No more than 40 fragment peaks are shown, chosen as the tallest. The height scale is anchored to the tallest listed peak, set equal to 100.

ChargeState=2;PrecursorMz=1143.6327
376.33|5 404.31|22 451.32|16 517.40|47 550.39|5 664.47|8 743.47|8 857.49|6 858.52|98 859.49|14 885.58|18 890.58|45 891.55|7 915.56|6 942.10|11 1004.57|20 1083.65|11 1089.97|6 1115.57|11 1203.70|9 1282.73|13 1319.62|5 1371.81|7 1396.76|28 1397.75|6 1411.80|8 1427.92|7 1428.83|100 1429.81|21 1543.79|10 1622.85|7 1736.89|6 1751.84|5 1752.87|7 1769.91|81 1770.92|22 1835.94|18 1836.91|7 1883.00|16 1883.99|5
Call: [+304.2071]-VIPEDGPAAQNPENVK[+304.2071] - 99%
Modifications: a TMTpro tag on the N-terminus and a TMTpro tag on K16 | Calculated monoisotopic mass: 2285.2513 Da | Matched intensity: 97% | Protein match: 2-oxoglutarate dehydrogenase complex component E1 (OGDH, Q02218) | Residues: 884-899
Fragment matches: {"376.33": "a1", "404.31": "b1", "451.32": "y1", "517.40": "b2", "550.39": "y2", "664.47": "y3", "743.47": "b4", "858.52": "b5", "859.49": "b5 isotope", "885.58": "y14++", "890.58": "y5", "891.55": "y5 isotope", "915.56": "b6", "942.10": "y15++", "1004.57": "y6", "1083.65": "b8", "1115.57": "y7-NH3", "1203.70": "y8", "1282.73": "b10", "1371.81": "y10", "1396.76": "b11", "1397.75": "b11 isotope", "1411.80": "y11-NH3", "1428.83": "y11", "1429.81": "y11 isotope", "1543.79": "y12", "1622.85": "b13", "1736.89": "b14", "1751.84": "y14-H2O", "1752.87": "y14-NH3", "1769.91": "y14", "1770.92": "y14 isotope", "1835.94": "b15", "1836.91": "b15 isotope", "1883.00": "y15", "1883.99": "y15 isotope"}

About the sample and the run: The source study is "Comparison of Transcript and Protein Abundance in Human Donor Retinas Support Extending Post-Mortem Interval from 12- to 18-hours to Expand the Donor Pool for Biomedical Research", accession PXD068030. The sample was prepared from Homo sapiens. Recorded for this sample: material: retina (macular punch inferior to fovea); mixed in multiplex: post-mortem interval 12 h and 18 h, 7 donors; fraction: high pH fraction 21% acetonitrile. The protein sample was treated with trypsin for digestion. The measurements used Orbitrap Eclipse as the mass spectrometer and CID for fragmentation. Expect fragment mass errors of up to 0.5 m/z.